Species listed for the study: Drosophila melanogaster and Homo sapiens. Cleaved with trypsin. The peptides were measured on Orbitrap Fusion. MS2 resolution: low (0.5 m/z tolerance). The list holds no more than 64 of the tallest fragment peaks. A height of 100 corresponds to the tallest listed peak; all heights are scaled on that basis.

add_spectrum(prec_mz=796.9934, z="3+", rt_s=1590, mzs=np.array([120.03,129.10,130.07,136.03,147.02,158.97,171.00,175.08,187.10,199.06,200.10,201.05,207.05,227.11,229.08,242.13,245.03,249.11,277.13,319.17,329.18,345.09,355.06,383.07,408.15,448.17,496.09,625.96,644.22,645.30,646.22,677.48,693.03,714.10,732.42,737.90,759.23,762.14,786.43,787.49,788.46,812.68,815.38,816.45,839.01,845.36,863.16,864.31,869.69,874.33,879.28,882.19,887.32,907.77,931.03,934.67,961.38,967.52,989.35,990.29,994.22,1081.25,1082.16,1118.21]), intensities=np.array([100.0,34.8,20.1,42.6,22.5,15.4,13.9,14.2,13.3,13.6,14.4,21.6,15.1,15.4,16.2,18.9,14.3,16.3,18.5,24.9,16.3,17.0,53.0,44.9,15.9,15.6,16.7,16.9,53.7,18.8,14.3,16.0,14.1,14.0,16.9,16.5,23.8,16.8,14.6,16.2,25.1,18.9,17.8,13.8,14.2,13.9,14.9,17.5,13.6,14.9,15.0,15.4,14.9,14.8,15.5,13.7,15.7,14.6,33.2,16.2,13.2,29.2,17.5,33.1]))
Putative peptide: AYDGMDNDELFEDDDPVETAK, probable, 90%
Elemental formula: C100H145N23O43S
Precursor mass error: -0.2 ppm
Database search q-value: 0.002
Protein's organism: Drosophila melanogaster
Precursor neutral mass: 2387.958 Da
Ions assigned: 120.03 [immonium F], 644.22 [y6], 136.03 [immonium Y], 129.10 [y1-H2O], 989.35 [y9], 1118.21 [y10], 319.17 [y3], 759.23 [y7], 147.02 [y1], 201.05 [y2-NH3], 645.30 [y6 isotope], 864.31 [b15-H2O++ or b8-H2O], 990.29 [y9 isotope], 448.17 [y4], 882.19 [b8], 207.05 [a2], 874.33 [y8], 994.22 [b9-NH3]